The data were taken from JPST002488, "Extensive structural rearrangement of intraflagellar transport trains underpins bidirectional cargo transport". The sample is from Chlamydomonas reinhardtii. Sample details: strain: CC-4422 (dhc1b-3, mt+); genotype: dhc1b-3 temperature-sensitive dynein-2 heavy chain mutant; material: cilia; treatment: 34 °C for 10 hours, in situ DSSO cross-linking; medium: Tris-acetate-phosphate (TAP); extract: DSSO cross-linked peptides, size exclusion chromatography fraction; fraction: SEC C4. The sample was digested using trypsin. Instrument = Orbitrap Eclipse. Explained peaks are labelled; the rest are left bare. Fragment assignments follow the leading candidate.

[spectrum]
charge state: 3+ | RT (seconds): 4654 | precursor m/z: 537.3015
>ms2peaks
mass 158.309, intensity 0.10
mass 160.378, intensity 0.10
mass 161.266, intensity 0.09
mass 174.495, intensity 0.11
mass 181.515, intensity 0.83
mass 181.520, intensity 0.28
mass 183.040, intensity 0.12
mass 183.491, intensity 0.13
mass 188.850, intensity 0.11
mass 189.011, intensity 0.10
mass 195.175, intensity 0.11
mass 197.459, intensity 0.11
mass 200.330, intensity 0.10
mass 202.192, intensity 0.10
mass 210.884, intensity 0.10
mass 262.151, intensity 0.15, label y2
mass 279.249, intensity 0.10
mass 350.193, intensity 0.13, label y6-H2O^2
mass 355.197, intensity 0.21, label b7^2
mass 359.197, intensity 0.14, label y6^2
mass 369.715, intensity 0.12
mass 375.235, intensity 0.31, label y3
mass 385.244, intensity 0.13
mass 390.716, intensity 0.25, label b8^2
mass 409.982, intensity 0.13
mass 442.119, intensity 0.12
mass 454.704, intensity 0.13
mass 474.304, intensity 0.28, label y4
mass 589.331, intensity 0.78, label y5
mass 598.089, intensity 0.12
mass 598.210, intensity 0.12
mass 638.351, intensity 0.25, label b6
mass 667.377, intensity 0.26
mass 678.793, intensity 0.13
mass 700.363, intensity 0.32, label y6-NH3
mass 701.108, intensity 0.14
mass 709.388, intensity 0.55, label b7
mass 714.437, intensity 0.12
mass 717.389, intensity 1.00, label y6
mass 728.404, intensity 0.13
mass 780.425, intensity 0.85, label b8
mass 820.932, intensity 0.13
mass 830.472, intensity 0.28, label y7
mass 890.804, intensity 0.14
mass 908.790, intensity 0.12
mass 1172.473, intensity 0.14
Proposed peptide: (+42.01)-ADKPIAAALQDVLSR
Certainty: 0.99
PTMs: acetylation on the N-terminus | Calculated mass: 1608.8835 Da | Backbone bonds with an ion: 8 of 14 | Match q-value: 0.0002 | Taxon: Chlamydomonas reinhardtii | Observed mass: 1608.883 Da | Residues whose order the peaks leave open: A1-A6, S14-R15